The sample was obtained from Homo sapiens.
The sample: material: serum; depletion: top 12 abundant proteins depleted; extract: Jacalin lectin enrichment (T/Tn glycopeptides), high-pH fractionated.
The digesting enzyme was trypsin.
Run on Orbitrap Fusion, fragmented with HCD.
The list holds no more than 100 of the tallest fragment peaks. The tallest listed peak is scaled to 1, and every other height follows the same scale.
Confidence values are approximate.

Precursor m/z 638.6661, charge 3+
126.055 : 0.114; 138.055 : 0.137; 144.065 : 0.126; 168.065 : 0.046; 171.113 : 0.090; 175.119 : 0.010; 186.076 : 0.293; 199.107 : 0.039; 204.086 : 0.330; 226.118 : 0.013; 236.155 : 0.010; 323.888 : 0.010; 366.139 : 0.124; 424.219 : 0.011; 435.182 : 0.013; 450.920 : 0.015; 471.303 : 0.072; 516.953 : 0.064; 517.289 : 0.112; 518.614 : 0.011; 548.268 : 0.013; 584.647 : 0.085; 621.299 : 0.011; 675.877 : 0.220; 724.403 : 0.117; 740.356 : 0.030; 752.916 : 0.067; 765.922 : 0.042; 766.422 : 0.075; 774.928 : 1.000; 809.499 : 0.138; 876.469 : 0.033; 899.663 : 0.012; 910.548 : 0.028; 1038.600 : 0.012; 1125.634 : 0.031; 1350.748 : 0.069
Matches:
1) TPPQSQTPGALPAKR with O-linked sugar of composition HexNAc1Hex1 (+365.132 Da); the site is not settled [90%]
Precursor neutral mass: 1912.976 Da
Fragment ions: 138.055 [HexNAc fragment]; 144.065 [HexNAc fragment]; 168.065 [HexNAc-2H2O]; 171.113 [a2]; 175.119 [y1]; 186.076 [HexNAc-H2O]; 199.107 [b2]; 204.086 [HexNAc]; 226.118 [internal PQ]; 236.155 [y4^2]; 366.139 [HexHexNAc]; 424.219 [b4]; 450.920 [y13^3]; 471.303 [y4]; 516.953 [Y0^3]; 517.289 [Y0^3+i]; 584.647 [Y1^3]; 621.299 [b6-H2O]; 675.877 [y13^2]; 724.403 [y14^2]; 740.356 [b7]; 774.928 [Y0^2]; 809.499 [y8]; 876.469 [Y1^2]; 910.548 [y9]; 1038.600 [y10]; 1125.634 [y11]; 1350.748 [y13]